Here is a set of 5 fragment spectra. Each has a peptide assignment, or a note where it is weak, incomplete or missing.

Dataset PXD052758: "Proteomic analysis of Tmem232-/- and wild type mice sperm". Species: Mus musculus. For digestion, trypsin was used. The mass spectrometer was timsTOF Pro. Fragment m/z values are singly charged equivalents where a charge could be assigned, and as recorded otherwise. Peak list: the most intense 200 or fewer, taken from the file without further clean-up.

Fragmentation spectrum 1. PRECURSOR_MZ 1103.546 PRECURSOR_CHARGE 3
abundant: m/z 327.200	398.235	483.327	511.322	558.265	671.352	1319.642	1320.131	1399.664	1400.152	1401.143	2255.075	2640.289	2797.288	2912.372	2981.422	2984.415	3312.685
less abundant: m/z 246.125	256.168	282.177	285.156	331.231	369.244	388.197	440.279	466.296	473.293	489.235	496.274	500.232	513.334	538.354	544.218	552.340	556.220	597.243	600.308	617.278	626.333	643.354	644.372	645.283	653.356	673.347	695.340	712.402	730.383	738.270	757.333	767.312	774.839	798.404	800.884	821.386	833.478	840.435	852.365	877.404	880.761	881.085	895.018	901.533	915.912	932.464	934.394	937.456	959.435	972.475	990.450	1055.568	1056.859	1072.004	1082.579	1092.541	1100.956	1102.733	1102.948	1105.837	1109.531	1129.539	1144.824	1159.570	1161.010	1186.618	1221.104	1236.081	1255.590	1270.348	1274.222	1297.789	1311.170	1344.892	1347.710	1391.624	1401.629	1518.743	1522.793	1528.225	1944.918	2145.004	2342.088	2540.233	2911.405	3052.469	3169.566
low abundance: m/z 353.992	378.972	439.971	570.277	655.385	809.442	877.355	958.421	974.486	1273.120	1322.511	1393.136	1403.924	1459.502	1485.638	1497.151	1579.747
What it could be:
  AALAALC(cam)PGDLIQAIN(deam)GESTELMTHLEAQNR, probability 80%
Peaks accounted for: [(730.383, "y6"), (915.912, "y16²⁺"), (972.475, "y17²⁺"), (1072.004, "y19²⁺"), (1319.642, "y24²⁺"), (1399.664, "y25²⁺"), (2911.405, "y26"), (256.168, "b3"), (327.200, "b4"), (398.235, "b5"), (511.322, "b6"), (671.352, "b7"), (821.386, "y14-NH3²⁺"), (1518.743, "y28-NH3²⁺"), (653.356, "b7-H2O"), (1347.710, "b14-H2O"), (483.327, "a6"), (643.354, "a7"), (496.274, "int. PGDLI")]

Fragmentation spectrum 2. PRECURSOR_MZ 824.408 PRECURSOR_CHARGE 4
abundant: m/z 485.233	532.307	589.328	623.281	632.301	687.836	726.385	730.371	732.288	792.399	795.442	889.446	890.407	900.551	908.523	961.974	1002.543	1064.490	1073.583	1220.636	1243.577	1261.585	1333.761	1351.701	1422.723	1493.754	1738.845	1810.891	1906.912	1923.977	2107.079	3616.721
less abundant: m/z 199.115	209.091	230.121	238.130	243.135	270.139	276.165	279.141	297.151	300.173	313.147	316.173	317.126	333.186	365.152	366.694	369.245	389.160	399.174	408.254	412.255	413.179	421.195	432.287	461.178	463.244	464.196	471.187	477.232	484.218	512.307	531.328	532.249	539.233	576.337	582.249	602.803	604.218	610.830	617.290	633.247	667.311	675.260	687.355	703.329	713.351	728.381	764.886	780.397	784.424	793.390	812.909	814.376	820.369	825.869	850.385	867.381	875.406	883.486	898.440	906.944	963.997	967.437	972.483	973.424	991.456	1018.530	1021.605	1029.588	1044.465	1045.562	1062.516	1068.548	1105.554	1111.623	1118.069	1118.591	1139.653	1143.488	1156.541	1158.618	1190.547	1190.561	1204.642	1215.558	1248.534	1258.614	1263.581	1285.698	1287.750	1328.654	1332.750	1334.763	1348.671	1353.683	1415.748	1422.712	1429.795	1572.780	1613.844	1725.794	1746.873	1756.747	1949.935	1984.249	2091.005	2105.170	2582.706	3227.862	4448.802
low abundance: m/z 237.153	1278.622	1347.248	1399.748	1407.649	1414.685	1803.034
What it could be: no confident match

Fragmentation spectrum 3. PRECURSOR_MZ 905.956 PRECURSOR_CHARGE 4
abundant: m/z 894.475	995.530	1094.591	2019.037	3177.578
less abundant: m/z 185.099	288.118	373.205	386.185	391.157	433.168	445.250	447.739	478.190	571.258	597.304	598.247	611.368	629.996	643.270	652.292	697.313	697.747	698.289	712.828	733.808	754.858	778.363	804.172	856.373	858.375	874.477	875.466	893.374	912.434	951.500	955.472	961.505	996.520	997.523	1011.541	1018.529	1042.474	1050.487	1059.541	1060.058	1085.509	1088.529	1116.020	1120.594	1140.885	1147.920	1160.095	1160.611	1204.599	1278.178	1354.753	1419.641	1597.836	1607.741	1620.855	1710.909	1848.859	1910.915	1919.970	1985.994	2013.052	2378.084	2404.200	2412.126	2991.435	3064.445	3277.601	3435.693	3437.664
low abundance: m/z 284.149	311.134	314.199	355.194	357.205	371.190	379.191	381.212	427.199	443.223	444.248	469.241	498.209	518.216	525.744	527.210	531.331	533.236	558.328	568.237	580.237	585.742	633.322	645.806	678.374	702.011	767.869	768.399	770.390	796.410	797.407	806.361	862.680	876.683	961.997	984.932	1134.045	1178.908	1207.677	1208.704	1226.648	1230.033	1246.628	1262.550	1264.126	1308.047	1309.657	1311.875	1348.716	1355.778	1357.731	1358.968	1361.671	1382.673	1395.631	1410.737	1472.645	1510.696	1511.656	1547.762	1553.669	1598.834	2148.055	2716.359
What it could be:
  ALGTTLASC(cam)QDKDFVSSQINEFLVTPSLLGDHR picked at isotope +1, probability 80%
Peaks accounted for: [(427.199, "y3"), (597.304, "y5"), (894.475, "y8"), (447.739, "y8²⁺"), (995.530, "y9"), (1094.591, "y10"), (1207.677, "y11"), (1354.753, "y12"), (1597.836, "y14"), (1710.909, "y15"), (2013.052, "y18"), (1059.541, "y28³⁺"), (3277.601, "y29"), (3435.693, "y31"), (444.248, "b5"), (1246.628, "b12"), (754.858, "b14²⁺"), (1607.741, "b15"), (373.205, "int. LGTT"), (443.223, "int. SQIN"), (1598.834, "y14+i")]

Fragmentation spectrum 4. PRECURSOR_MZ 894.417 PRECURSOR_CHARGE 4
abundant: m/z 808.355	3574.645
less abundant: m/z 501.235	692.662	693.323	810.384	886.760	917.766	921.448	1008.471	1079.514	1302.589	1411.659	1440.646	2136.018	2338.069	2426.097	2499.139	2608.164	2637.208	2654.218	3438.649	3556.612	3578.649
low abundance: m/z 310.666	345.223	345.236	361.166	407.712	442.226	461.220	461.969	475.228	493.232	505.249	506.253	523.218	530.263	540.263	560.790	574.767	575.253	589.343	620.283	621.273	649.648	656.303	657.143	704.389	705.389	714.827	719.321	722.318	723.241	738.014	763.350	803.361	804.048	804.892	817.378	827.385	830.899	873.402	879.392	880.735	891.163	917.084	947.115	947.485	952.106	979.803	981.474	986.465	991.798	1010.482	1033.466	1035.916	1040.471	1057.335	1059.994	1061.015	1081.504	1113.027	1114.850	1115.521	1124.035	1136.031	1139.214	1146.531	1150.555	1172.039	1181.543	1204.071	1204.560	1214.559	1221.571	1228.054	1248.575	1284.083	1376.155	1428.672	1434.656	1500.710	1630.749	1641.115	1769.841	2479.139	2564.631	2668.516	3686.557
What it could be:
  HPQILDHC(cam)FYQGSIIHEFDSAASISTC(cam)N(deam)GLR, probability 98%
Modifications: carbamidomethylation on C8, carbamidomethylation on C27 and deamidation on N28 | Intensity explained: 47% | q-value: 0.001
Peaks accounted for: [(345.223, "y3"), (620.283, "y5"), (361.166, "y6²⁺"), (808.355, "y7"), (921.448, "y8"), (461.220, "y8²⁺"), (1008.471, "y9"), (1079.514, "y10"), (540.263, "y10²⁺"), (1150.555, "y11"), (2136.018, "y20"), (1146.531, "y30³⁺"), (589.343, "b5"), (501.235, "b8²⁺"), (574.767, "b9²⁺"), (656.303, "b10²⁺"), (649.648, "b16³⁺"), (692.662, "b17³⁺"), (2338.069, "b19"), (1248.575, "b21²⁺"), (1284.083, "b22²⁺"), (2654.218, "b23"), (952.106, "b25³⁺"), (1059.994, "y20-NH3²⁺"), (1124.035, "y21-NH3²⁺"), (1204.071, "b20-H2O²⁺"), (1204.560, "b20-NH3²⁺"), (2479.139, "b21-NH3"), (2637.208, "b23-NH3"), (3574.645, "p")]

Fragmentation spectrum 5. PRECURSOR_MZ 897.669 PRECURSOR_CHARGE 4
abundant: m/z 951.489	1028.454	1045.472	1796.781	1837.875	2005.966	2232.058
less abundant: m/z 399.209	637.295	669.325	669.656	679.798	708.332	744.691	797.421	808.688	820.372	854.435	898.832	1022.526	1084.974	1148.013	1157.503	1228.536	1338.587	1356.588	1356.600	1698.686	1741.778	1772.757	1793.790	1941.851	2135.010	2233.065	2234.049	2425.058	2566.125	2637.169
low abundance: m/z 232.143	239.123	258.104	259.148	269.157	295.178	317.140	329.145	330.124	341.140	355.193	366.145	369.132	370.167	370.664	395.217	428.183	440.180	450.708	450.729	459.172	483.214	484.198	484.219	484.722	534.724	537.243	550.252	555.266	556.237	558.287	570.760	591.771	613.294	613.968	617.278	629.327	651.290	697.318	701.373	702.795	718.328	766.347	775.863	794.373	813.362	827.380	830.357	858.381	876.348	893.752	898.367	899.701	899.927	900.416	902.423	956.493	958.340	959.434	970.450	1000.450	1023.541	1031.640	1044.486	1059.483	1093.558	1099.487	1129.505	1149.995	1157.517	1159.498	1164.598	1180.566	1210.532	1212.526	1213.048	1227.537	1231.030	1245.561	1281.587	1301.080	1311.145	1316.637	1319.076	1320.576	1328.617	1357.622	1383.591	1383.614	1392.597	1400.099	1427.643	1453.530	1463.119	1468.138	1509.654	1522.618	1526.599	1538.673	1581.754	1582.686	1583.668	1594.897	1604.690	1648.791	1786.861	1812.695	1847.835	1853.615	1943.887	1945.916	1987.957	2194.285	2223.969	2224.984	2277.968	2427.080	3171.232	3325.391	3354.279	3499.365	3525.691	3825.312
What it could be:
  AEPEKSEGAAEEQPEPAPAPEQEAAAPGPAAGGEAPK plus a sodium ion in place of a proton (+21.982 Da), site not determined, probability 40%
Peaks accounted for: [(558.287, "y6"), (629.327, "y7"), (797.421, "y9"), (399.209, "y9²⁺"), (854.435, "y10"), (951.489, "y11"), (1022.526, "y12"), (1093.558, "y13"), (1164.598, "y14"), (1837.875, "y20"), (2005.966, "y22"), (2135.010, "y23"), (2232.058, "y24"), (1180.566, "y25²⁺"), (970.450, "b10"), (1099.487, "b11"), (550.252, "b11²⁺"), (1228.536, "b12"), (1356.588, "b13"), (1582.686, "b15"), (1847.835, "b18"), (1148.013, "b22²⁺"), (1212.526, "b23²⁺"), (2566.125, "b25"), (2637.169, "b26"), (1319.076, "b26²⁺"), (1987.957, "y22-H2O"), (1059.483, "y23-NH3²⁺"), (1301.080, "y27-NH3²⁺"), (1210.532, "b12-H2O"), (1338.587, "b13-H2O"), (718.328, "b14-H2O²⁺"), (2277.968, "b22-NH3"), (329.145, "int. QEA"), (2233.065, "y24+i")]